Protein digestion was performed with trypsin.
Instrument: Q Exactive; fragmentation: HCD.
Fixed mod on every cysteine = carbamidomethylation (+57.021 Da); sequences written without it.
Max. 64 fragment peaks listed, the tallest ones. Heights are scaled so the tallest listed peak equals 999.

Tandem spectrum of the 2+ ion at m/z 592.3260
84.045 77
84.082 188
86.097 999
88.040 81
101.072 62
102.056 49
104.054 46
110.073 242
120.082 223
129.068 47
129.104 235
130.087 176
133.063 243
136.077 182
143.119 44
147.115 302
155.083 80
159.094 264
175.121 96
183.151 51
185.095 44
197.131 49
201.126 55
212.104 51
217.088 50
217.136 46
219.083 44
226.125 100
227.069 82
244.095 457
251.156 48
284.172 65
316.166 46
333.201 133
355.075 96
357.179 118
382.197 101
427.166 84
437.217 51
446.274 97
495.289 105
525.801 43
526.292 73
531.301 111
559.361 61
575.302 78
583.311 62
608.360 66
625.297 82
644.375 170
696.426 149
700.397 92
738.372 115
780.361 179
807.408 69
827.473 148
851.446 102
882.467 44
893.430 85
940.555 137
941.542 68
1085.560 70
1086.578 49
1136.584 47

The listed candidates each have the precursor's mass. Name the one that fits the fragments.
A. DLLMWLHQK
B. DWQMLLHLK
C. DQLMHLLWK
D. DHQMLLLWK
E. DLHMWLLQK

C, peptide DQLMHLLWK. Ion matches (b and y): 1 for A, 1 for B, 10 for C, 5 for D and 1 for E.

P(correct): 99%
Fragment ions:
Imm-Q-NH3	84.045
Imm-K-NH3	84.082
Imm-L/I	86.097
a1	88.040
Imm-Q	101.072
Imm-M	104.054
Imm-H	110.073
y1-H2O	129.104
y1-NH3	130.087
y1	147.115
Imm-W	159.094
b2-NH3	227.069
b2	244.095
y2-NH3	316.166
y2	333.201
b3	357.179
LMH internal	382.197
y3	446.274
y8-NH3^2	526.292
y4	559.361
precursor-H2O^2	583.311
y5	696.426
b6	738.372
y6	827.473
b7	851.446
y7	940.555